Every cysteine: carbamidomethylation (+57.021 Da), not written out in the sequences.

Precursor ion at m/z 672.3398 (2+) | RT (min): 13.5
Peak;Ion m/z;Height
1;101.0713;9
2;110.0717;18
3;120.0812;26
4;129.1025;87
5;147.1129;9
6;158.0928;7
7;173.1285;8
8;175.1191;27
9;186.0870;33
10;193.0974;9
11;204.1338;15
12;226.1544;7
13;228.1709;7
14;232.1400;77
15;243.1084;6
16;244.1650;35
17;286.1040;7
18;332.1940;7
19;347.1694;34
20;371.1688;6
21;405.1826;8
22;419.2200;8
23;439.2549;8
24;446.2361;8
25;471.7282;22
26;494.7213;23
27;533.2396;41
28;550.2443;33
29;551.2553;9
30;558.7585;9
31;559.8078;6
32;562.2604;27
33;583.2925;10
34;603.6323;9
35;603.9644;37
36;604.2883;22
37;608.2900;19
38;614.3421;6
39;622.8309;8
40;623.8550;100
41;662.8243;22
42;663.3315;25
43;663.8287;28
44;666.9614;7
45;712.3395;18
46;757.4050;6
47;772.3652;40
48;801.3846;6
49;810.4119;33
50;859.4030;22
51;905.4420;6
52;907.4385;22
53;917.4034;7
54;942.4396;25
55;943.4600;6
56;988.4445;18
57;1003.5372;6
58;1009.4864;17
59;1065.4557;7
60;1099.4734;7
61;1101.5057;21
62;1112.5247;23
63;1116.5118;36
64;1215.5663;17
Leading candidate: KVQEFEHVN[Deamidated]GR
Match confidence: confident, 99%
Runners-up: none
PTMs: deamidation on N9 | Error: +1.5 ppm | Bonds covered: 10 of 10 | Protein match: Chromodomain-helicase-DNA-binding protein 4 (CHD4, Q14839) | Taxon: Homo sapiens | Neutral mass: 1342.665 Da
Fragment assignments: 101.07 imm Q, 110.07 imm H, 120.08 imm F, 158.09 y1-NH3, 175.12 y1, 228.17 b2, 232.14 y2, 347.17 y3, 446.24 y4, 494.72 y8^2+, 550.24 y9-NH3^2+, 558.76 y9^2+, 583.29 y5, 608.29 y10^2+, 663.33 precursor-H2O^2+, 663.83 precursor-NH3^2+, 712.34 y6, 859.40 y7, 988.44 y8, 1099.47 y9-NH3, 1112.52 b9, 1116.51 y9, 1215.57 y10

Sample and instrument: The sample derives from Homo sapiens. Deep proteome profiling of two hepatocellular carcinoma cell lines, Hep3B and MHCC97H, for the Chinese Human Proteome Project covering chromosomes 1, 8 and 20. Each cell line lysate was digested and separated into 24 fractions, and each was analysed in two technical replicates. Sample details: run type: fraction series; strain: MHCC97H; material: cells; health: hepatocellular carcinoma; method: Q Exactive, data-dependent LC-MS/MS; fraction: fraction 18. The peptide ions were fragmented by HCD.